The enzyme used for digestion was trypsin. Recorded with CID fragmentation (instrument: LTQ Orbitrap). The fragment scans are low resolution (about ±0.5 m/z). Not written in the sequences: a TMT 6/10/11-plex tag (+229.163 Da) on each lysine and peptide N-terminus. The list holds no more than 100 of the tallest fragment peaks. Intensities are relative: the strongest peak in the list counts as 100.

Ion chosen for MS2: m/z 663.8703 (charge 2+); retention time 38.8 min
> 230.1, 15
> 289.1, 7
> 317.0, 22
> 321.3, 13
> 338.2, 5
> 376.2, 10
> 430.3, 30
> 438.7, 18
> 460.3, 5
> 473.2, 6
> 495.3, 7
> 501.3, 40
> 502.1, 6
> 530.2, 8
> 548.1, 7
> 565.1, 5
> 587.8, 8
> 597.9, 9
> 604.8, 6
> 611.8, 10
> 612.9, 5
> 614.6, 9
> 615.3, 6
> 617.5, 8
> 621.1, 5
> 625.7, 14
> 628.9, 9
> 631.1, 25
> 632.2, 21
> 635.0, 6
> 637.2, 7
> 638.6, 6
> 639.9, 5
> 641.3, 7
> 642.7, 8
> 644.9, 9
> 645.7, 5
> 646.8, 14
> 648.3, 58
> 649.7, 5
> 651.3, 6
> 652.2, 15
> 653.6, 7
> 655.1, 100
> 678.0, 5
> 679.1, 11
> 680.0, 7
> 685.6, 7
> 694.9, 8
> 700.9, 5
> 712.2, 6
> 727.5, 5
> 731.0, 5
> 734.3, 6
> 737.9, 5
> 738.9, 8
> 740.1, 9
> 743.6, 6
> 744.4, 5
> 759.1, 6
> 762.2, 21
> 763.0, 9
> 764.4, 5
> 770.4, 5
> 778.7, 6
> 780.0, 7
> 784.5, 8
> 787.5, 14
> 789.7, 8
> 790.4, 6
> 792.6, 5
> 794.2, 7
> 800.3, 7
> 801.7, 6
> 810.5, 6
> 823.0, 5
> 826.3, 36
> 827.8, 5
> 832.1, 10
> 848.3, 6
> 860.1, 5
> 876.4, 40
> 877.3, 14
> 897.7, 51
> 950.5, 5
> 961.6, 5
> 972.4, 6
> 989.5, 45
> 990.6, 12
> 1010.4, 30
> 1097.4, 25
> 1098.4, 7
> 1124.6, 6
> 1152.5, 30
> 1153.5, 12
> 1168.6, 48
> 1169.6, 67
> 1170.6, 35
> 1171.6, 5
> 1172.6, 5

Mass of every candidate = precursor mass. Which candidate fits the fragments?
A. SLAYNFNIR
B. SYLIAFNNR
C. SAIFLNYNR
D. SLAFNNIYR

The answer is D, SLAFNNIYR. b and y ions with a match: 8 for A, 6 for B, 8 for C and 14 for D.

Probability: 99%
Explained peaks: prec-H2O++ 655.1 | b4 648.3 | b7 989.5 | b6 876.4 | b3 501.3 | y6 826.3 | y8 1010.4 | b2 430.3 | b8 1152.5 | b1 317.0 | b6 isotope 877.3 | b8 isotope 1153.5 | b7 isotope 990.6 | a1 289.1 | b7-NH3 972.4 | a3 473.2 | a8 1124.6 | b3 isotope 502.1 | y2 338.2